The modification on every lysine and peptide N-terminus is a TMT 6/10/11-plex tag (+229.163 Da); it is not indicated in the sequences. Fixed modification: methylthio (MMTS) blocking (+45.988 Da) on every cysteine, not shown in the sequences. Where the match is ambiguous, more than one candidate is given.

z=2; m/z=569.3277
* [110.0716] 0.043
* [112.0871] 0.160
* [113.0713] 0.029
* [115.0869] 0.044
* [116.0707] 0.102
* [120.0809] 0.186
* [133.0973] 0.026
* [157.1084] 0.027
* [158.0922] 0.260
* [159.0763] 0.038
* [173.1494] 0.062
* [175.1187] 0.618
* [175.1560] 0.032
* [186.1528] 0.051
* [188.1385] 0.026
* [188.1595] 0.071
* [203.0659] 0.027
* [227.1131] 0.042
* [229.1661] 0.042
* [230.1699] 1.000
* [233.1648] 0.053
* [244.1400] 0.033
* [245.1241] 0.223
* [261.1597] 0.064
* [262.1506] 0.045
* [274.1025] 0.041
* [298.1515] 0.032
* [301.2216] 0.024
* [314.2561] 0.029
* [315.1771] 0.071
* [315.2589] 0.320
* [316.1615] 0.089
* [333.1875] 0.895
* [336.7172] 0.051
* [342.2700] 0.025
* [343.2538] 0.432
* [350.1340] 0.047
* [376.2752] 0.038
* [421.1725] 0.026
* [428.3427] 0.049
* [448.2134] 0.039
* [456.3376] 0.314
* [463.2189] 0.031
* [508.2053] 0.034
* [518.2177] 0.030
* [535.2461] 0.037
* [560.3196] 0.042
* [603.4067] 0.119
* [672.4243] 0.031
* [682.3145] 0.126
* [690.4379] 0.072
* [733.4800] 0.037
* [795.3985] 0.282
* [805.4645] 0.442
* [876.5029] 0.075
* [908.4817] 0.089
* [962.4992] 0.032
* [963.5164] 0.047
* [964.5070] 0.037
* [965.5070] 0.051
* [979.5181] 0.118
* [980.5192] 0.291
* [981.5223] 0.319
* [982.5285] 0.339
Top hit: IIFSDASR (secure)
PTMs: only the fixed ones; Elemental formula: C48[13C]4H85N12[15N]O15; Monoisotopic mass: 1136.6393 Da; Error: +1.4 ppm; Share of listed intensity explained: 75%; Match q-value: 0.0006; Taxon: Oryctolagus cuniculus
Identified fragments:
* [110.0716] 0.043 [n/a]
* [112.0871] 0.160 [R-NH3 immonium]
* [113.0713] 0.029 [n/a]
* [115.0869] 0.044 [n/a]
* [116.0707] 0.102 [n/a]
* [120.0809] 0.186 [F immonium]
* [133.0973] 0.026 [n/a]
* [157.1084] 0.027 [y1-H2O]
* [158.0922] 0.260 [y1-NH3]
* [159.0763] 0.038 [int. AS]
* [173.1494] 0.062 [n/a]
* [175.1187] 0.618 [y1]
* [175.1560] 0.032 [n/a]
* [186.1528] 0.051 [n/a]
* [188.1385] 0.026 [n/a]
* [188.1595] 0.071 [n/a]
* [203.0659] 0.027 [int. SD]
* [227.1131] 0.042 [n/a]
* [229.1661] 0.042 [n/a]
* [230.1699] 1.000 [tag ion]
* [233.1648] 0.053 [int. IF-CO]
* [244.1400] 0.033 [y2-H2O]
* [245.1241] 0.223 [y2-NH3]
* [261.1597] 0.064 [int. IF]
* [262.1506] 0.045 [y2]
* [274.1025] 0.041 [int. SDA]
* [298.1515] 0.032 [n/a]
* [301.2216] 0.024 [n/a]
* [314.2561] 0.029 [n/a]
* [315.1771] 0.071 [y3-H2O]
* [315.2589] 0.320 [a1]
* [316.1615] 0.089 [y3-NH3]
* [333.1875] 0.895 [y3]
* [336.7172] 0.051 [n/a]
* [342.2700] 0.025 [n/a]
* [343.2538] 0.432 [b1]
* [350.1340] 0.047 [int. FSD]
* [376.2752] 0.038 [n/a]
* [421.1725] 0.026 [int. FSDA]
* [428.3427] 0.049 [a2]
* [448.2134] 0.039 [y4]
* [456.3376] 0.314 [b2]
* [463.2189] 0.031 [int. IFSD]
* [508.2053] 0.034 [n/a]
* [518.2177] 0.030 [y5-NH3]
* [535.2461] 0.037 [y5]
* [560.3196] 0.042 [p-H2O 2+]
* [603.4067] 0.119 [b3]
* [672.4243] 0.031 [b4-H2O]
* [682.3145] 0.126 [y6]
* [690.4379] 0.072 [b4]
* [733.4800] 0.037 [n/a]
* [795.3985] 0.282 [y7]
* [805.4645] 0.442 [b5]
* [876.5029] 0.075 [b6]
* [908.4817] 0.089 [n/a]
* [962.4992] 0.032 [n/a]
* [963.5164] 0.047 [n/a]
* [964.5070] 0.037 [n/a]
* [965.5070] 0.051 [n/a]
* [979.5181] 0.118 [n/a]
* [980.5192] 0.291 [n/a]
* [981.5223] 0.319 [n/a]
* [982.5285] 0.339 [n/a]

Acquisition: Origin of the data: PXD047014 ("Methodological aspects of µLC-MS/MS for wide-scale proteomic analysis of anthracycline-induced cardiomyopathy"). The origin of the sample is Oryctolagus cuniculus. The study tests whether microflow LC-MS/MS can replace nanoflow LC-MS/MS for deep TMT-based proteomics, applied to rabbit left ventricular myocardium from severe daunorubicin-induced cardiomyopathy. Three daunorubicin-treated and three saline control rabbits were TMT-labelled, pooled, and analysed after 1D or 2D (high-pH fractionation) separation. Conditions of this sample: strain: New Zealand White; material: left ventricular myocardium; tmt channels: daunorubicin-treated and saline control, 3 animals each. The peptides come from proteins digested with trypsin. Fragmentation by HCD; spectra measured on Q Exactive.